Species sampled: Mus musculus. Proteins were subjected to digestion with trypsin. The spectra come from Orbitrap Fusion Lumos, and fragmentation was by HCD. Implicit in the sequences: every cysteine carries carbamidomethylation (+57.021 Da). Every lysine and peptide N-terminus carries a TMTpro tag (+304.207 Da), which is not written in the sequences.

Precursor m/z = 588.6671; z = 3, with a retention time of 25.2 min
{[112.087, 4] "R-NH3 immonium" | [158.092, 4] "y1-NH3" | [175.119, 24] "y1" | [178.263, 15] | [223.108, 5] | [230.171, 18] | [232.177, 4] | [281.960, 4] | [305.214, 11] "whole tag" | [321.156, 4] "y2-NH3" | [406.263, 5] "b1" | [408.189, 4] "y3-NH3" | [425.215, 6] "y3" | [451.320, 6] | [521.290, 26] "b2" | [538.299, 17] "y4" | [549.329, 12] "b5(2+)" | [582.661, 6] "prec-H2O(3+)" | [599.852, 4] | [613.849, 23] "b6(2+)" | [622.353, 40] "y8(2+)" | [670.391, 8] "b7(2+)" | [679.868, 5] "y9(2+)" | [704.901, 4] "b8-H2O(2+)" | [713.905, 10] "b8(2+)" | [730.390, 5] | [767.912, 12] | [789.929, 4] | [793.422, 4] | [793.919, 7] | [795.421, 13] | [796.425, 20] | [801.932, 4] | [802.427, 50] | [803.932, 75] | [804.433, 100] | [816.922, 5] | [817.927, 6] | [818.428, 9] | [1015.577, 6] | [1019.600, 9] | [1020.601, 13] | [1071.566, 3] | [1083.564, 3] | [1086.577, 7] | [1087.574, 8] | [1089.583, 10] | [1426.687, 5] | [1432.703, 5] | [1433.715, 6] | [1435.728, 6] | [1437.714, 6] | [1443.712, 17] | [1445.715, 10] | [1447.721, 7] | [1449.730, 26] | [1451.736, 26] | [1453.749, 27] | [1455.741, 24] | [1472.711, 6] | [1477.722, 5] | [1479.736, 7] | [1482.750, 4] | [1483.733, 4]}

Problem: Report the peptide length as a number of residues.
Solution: 10 residues.

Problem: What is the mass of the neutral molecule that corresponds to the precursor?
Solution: Evaluating 3 × (m/z − 1.00728) gives 1762.979 Da.

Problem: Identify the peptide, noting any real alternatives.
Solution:
1) TDSGKEISYR: very strong, 99%

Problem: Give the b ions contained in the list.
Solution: b1, b2, b5, b6, b7 and b8.

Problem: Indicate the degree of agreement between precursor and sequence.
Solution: The m/z calculates to 588.6643, so the error is +4.8 ppm.

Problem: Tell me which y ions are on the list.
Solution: y1, y3, y4, y8 and y9.

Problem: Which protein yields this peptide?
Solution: Sulfide:quinone oxidoreductase, mitochondrial (Sqor, Q9R112), residues 130 to 139.